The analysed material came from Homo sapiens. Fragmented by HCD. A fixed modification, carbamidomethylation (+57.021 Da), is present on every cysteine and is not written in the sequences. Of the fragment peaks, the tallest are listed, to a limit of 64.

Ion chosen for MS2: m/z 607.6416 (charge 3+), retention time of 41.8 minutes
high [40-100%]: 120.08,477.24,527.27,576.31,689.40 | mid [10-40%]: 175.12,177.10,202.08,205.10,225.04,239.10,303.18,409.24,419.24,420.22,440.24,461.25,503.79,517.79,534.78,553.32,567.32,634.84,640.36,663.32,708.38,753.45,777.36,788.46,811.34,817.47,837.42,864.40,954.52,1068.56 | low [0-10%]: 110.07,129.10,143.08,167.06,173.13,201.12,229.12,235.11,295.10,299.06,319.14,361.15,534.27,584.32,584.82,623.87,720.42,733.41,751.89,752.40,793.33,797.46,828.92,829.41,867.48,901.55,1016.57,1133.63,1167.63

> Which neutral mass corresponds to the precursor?
1819.903 Da, from (m/z − 1.00728) × 3.

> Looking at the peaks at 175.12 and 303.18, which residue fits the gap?
Between the peaks lies a gap of 128.06, matching glutamine (Q), for which the residue mass is 128.06.

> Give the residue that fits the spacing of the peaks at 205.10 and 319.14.
For a gap of 114.04, the match is asparagine (N), with residue mass 114.04.

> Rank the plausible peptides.
  FGNSFTVNSNLISHQR [0.99]

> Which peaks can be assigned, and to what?
175.12	y(1)
303.18	y(2)
440.24	y(3)
527.27	y(4)
640.36	y(5)
867.48	y(7)
954.52	y(8)
1068.56	y(9)
534.78	y(9)++
1167.63	y(10)
584.32	y(10)++
634.84	y(11)++
708.38	y(12)++
751.89	y(13)++
837.42	y(15)++
205.10	b(2)
319.14	b(3)
177.10	a(2)
173.13	TV-CO internal
201.12	TV internal
202.08	NS internal
235.11	SF internal
110.07	Imm-H
120.08	Imm-F
584.82	y(10)++ M+1
752.40	y(13)++ M+1

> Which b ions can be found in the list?
b2 and b3.

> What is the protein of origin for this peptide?
Zinc finger protein 3 (ZNF3, P17036), residues 177 to 192.